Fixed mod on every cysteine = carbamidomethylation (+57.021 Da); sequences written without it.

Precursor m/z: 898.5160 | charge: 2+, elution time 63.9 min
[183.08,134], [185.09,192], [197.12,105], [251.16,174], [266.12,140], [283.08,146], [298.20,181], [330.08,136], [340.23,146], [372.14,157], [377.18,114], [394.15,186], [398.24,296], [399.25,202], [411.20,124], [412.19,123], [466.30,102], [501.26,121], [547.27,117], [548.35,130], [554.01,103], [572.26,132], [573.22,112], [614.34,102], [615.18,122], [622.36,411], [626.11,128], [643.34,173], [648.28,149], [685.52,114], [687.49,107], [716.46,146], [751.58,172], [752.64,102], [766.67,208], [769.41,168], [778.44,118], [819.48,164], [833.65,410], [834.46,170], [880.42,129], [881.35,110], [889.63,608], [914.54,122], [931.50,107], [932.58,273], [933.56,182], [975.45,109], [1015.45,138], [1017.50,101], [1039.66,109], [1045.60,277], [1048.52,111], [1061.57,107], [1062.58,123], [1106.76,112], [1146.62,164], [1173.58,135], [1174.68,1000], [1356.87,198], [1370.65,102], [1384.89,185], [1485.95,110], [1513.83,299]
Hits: {"EIR(+10)PALELLEPIEQK(+8)": "confident, 99%"}
Error: -2.0 ppm | Share of listed intensity explained: 36% | Cleavages seen: 7 of 14 | Organism: Homo sapiens | Observed mass: 1795.017 Da | Order not shown by the fragments: E1-L6, P11-I12, Q14-K15
Marked peaks: 283.08 is y2, 554.01 is y9++, 622.36 is y5, 819.48 is b7, 889.63 is p-H2O++, 914.54 is b8-H2O, 932.58 is b8, 933.56 is b8 13C, 1045.60 is b9, 1106.76 is y9, 1174.68 is b10, 1356.87 is a12, 1384.89 is b12, 1513.83 is b13

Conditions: The origin of the sample is Homo sapiens. Sample details: strain: HEK293 Flp-In T-REx; material: whole cell lysate; medium: SILAC DMEM high glucose with 10% dialyzed FBS; time: 72 h after siRNA transfection; silac mix: TRABD siRNA versus non-targeting siRNA. Proteolysis was carried out with trypsin. Precursors were fragmented using HCD; instrument: Orbitrap Ascend. Fragment tolerance: 0.5 m/z.